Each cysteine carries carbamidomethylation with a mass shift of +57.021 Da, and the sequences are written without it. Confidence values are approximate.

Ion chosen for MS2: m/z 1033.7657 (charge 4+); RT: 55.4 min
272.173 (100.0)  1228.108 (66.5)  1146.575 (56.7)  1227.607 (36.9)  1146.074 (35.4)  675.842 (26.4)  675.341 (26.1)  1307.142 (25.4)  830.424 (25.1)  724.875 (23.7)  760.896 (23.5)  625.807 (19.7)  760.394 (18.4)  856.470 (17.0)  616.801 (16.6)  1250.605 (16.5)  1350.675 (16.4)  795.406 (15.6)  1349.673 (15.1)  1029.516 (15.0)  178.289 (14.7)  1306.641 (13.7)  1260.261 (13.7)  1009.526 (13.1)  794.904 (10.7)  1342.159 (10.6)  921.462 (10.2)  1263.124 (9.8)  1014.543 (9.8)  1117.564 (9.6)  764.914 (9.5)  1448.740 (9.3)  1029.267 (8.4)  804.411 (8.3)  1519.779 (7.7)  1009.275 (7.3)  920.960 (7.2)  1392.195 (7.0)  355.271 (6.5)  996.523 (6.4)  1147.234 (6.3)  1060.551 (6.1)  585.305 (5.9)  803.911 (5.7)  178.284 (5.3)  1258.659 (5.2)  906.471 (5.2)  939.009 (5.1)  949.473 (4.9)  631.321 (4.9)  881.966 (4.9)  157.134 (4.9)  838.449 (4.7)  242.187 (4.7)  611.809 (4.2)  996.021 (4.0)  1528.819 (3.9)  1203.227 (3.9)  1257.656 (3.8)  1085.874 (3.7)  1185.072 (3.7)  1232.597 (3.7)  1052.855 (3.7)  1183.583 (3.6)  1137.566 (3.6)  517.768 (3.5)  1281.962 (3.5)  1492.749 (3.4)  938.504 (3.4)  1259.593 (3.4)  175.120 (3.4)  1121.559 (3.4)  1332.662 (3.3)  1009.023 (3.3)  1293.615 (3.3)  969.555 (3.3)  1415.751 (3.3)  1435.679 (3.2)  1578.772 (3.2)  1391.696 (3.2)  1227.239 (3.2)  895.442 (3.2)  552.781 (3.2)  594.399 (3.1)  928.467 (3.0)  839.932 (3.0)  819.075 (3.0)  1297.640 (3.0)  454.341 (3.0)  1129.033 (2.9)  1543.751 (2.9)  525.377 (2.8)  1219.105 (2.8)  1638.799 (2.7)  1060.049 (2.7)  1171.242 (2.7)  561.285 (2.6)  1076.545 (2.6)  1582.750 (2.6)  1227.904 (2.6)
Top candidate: AIAELAHAEQSEVVASAYGDQDLSFGPEYIIPKPFDPR as its M+1 isotope
Match probability: 90%
Next best: none in contention
Mods: none
Formula: C187H280N46O60
Bond coverage: 22 of 37
Taxon: Escherichia coli
Ion assignments: a2 = 157.134, y1 = 175.120, y2 = 272.173, b10^2 = 517.768, b11^2 = 561.285, internal-PKPFD = 585.305, b12-H2O^2 = 616.801, b12^2 = 625.807, y5 = 631.321, b13^2 = 675.341, b13^2+i = 675.842, b14^2 = 724.875, b15^2 = 760.394, b15^2+i = 760.896, y13^2 = 764.914, b16-H2O^2 = 794.904, b16-H2O^2+i = 795.406, b16^2 = 803.911, b16^2+i = 804.411, b17-H2O^2 = 830.424, y14^2 = 838.449, y7 = 856.470, y15^2 = 881.966, b9 = 906.471, b18^2 = 920.960, b18^2+i = 921.462, y16^2 = 938.504, y16^2+i = 939.009, b19^2 = 949.473, y8 = 969.555, y17^2 = 996.021, y17^2+i = 996.523, parent-NH3^4 = 1029.267, parent-NH3^4+i = 1029.516, y18^2 = 1060.049, y18^2+i = 1060.551, y19^2 = 1117.564, b11 = 1121.559, y20-NH3^2 = 1137.566, y20^2 = 1146.074, y20^2+i = 1146.575, b23^2 = 1185.072, y21^2 = 1227.607, y21^2+i = 1228.108, b12-H2O = 1232.597, b12 = 1250.605, y22^2 = 1263.124, b25-NH3^2 = 1293.615, y23-H2O^2 = 1297.640, y23^2 = 1306.641, y23^2+i = 1307.142, y24^2 = 1342.159, b13 = 1349.673, b13+i = 1350.675, y25^2 = 1391.696, y25^2+i = 1392.195, b14 = 1448.740, b15 = 1519.779, y13 = 1528.819

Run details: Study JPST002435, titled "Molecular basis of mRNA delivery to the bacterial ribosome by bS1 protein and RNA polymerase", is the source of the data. The material is from Escherichia coli. Recorded for this sample: fraction: peptide SEC fraction 5. Digested with trypsin. These are HCD spectra acquired on Orbitrap Fusion Lumos.